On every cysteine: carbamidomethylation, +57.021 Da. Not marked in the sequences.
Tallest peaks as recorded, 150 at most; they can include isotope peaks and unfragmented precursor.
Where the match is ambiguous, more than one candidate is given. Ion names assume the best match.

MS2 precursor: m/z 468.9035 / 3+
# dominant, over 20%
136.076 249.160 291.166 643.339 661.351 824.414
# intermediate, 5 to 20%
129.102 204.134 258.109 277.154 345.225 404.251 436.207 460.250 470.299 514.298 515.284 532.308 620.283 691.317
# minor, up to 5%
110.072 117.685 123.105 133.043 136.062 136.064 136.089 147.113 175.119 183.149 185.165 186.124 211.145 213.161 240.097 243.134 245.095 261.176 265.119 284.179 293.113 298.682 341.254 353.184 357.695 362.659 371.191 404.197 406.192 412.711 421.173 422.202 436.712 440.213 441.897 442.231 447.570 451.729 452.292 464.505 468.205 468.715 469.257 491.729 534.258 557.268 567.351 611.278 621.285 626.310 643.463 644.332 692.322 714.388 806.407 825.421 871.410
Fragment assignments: y1 at 175.119, y3 at 345.225, y4 at 460.250, y5 at 620.283, y6 at 691.317, b3 at 341.254, b5 at 567.351, b5++ at 284.179, b6 at 714.388, b6++ at 357.695, y2-NH3++ at 136.089, y8-CH4SO at 871.410, b2-NH3 at 211.145, b4-H2O at 452.292, precursor-CH4SO+++ at 447.570, imm(C(cam)) at 133.043, y5 13C at 621.285, y6 13C at 692.322
Rank 1: KVIEPM[Oxidation]ACDGLR 90%
Calculated monoisotopic mass: 1403.6901 Da | Mass error: -1.0 ppm | Intensity explained: 11%

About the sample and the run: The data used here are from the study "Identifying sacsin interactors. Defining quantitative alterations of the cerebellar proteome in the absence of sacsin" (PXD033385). The study covers Homo sapiens and Mus musculus. Recorded for this sample: strain: C57BL/6; material: cerebellum; genotype: wild type; extract: whole tissue lysate (8 M urea); method: Orbitrap Exploris 480. enzyme=trypsin. Frag. method: HCD.